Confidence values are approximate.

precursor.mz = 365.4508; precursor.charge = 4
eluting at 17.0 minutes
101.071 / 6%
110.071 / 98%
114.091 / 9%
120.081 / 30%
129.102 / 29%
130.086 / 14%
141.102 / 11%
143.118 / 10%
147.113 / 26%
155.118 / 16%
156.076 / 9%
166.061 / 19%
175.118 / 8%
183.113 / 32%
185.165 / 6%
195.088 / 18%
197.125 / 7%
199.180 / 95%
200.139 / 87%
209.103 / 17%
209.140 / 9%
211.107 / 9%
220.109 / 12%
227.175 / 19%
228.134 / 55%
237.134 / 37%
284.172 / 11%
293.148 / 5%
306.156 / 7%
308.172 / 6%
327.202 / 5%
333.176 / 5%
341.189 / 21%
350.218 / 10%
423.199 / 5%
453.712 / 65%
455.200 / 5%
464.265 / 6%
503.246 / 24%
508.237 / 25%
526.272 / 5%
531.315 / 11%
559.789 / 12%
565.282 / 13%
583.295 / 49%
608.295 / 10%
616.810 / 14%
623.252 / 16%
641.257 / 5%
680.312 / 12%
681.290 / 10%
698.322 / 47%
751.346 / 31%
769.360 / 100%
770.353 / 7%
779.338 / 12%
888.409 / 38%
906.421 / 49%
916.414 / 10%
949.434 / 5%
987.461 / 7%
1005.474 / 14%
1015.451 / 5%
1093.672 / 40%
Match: LLNIVHADGGQGHK (0.99)
Elemental formula: C63H103N21O19
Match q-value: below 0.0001
Species: Sordaria macrospora
Assignments:
ion	m/z
imm. Q	101.07
imm. H	110.07
y1-H2O	129.10
y1-NH3	130.09
y1	147.11
GH internal	195.09
a2	199.18
LN-CO internal	200.14
HA internal	209.10
VH-CO internal	209.14
b2	227.18
LN internal	228.13
VH internal	237.13
y2	284.17
VHA internal	308.17
NIV internal	327.20
y3	341.19
IVH internal	350.22
VHAD internal	423.20
y9++	453.71
NIVH internal	464.27
y10++	503.25
y5	526.27
y11++	559.79
y6	583.30
y12-NH3++	608.30
y12++	616.81
y7-H2O	680.31
y7-NH3	681.29
y7	698.32
y8-H2O	751.35
y8	769.36
y9-H2O	888.41
y9	906.42

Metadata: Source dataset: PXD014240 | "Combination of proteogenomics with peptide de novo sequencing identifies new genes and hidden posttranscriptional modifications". In terms of species, the sample is from Sordaria macrospora. Experimental condition: strain: R19027 (wild type); genotype: wild type; genome: PRJNA391581; material: mycelium; time: 7 days; medium: BMM liquid medium; method: trypsin digestion, pH 8. Proteolysis: trypsin.